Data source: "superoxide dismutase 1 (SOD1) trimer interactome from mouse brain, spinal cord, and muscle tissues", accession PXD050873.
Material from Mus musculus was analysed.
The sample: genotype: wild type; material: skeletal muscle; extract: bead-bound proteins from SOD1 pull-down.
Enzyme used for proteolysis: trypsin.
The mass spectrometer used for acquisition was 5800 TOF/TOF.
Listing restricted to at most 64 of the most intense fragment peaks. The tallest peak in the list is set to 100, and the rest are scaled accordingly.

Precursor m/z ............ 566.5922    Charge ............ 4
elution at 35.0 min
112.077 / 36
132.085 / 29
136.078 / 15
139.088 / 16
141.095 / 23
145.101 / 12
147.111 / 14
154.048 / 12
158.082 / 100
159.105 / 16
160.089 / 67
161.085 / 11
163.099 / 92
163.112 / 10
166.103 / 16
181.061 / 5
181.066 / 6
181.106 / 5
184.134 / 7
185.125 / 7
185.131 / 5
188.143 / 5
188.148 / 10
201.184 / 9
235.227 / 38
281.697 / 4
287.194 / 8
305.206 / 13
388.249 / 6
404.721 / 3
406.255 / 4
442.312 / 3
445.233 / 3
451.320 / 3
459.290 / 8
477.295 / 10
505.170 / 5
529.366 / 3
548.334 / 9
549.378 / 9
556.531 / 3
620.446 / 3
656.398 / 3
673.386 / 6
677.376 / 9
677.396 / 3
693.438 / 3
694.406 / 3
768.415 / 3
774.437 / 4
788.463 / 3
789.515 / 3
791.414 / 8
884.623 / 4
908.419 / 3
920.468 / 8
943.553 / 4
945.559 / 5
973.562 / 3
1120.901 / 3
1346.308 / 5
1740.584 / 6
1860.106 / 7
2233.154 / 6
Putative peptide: (itraq8)-TAAENEFVTLK(itraq8)K(itraq8), 90%
Molecular formula: C81[13C]21H171N24[15N]3O29 | Calculated monoisotopic mass: 2262.3352 Da | Error: +2.0 ppm | Bonds covered: 9 of 11 | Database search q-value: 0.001 | Precursor neutral mass: 2262.340 Da | Residues the ladder does not order: F7-V8, T9-L10
Peaks accounted for:
112.077 / 36 <?>
132.085 / 29 <?>
136.078 / 15 <?>
139.088 / 16 <?>
141.095 / 23 <?>
145.101 / 12 <?>
147.111 / 14 <?>
154.048 / 12 <?>
158.082 / 100 <?>
159.105 / 16 <?>
160.089 / 67 <?>
161.085 / 11 <?>
163.099 / 92 <?>
163.112 / 10 <?>
166.103 / 16 <?>
181.061 / 5 <?>
181.066 / 6 <?>
181.106 / 5 <?>
184.134 / 7 <?>
185.125 / 7 <?>
185.131 / 5 <?>
188.143 / 5 <?>
188.148 / 10 <?>
201.184 / 9 <?>
235.227 / 38 <?>
281.697 / 4 <?>
287.194 / 8 <?>
305.206 / 13 <?>
388.249 / 6 <?>
404.721 / 3 <?>
406.255 / 4 <b1+>
442.312 / 3 <y2++>
445.233 / 3 <?>
451.320 / 3 <y1+>
459.290 / 8 <b2-H2O+>
477.295 / 10 <b2+>
505.170 / 5 <?>
529.366 / 3 <?>
548.334 / 9 <b3+>
549.378 / 9 <y4++>
556.531 / 3 <?>
620.446 / 3 <?>
656.398 / 3 <?>
673.386 / 6 <?>
677.376 / 9 <b4+>
677.396 / 3 <?>
693.438 / 3 <?>
694.406 / 3 <?>
768.415 / 3 <?>
774.437 / 4 <?>
788.463 / 3 <?>
789.515 / 3 <?>
791.414 / 8 <b5+>
884.623 / 4 <?>
908.419 / 3 <?>
920.468 / 8 <b6+>
943.553 / 4 <?>
945.559 / 5 <?>
973.562 / 3 <?>
1120.901 / 3 <?>
1346.308 / 5 <?>
1740.584 / 6 <?>
1860.106 / 7 <?>
2233.154 / 6 <?>